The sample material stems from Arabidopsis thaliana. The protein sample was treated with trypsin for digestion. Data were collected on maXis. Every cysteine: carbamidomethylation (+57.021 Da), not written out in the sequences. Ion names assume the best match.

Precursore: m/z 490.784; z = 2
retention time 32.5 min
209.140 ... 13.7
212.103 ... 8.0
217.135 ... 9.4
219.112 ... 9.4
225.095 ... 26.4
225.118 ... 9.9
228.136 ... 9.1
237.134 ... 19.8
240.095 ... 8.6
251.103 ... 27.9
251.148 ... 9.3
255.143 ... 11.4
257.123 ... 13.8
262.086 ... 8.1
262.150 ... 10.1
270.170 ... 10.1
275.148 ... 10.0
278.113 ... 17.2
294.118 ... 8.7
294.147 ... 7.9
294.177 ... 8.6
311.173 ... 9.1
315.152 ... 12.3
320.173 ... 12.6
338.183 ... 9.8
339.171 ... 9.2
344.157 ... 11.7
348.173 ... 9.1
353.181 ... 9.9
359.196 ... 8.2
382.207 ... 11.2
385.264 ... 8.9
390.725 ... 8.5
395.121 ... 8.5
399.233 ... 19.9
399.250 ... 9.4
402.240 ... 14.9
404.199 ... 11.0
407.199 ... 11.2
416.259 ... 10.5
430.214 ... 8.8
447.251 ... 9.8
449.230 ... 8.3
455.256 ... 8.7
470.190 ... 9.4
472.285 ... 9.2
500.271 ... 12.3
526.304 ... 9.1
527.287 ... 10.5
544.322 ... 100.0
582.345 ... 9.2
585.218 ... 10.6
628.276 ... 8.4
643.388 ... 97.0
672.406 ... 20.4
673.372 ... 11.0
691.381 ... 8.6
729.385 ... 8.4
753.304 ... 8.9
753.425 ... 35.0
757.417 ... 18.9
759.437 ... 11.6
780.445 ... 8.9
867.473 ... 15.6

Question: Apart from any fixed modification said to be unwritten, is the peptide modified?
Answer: No reportable modification.

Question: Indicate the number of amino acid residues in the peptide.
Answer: It has 8 residues.

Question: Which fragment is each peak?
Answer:
- 416.259: y(3)
- 544.322: y(4)
- 643.388: y(5)
- 780.445: y(6)
- 390.725: y(6)^2+
- 867.473: y(7)
- 338.183: b(3)
- 399.233: y(3)-NH3
- 526.304: y(4)-H2O
- 527.287: y(4)-NH3
- 382.207: y(6)-NH3^2+
- 320.173: b(3)-H2O

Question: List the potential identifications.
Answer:
- LSHVQQLR - very high, 99%

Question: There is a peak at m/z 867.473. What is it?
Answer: m/z 867.473 is due to y(7), that is, the last 7 residues (SHVQQLR), charge 1+.

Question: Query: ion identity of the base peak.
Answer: The peak at m/z 544.322 is the ion y(4), which here means the last 4 residues (QQLR), charge 1+.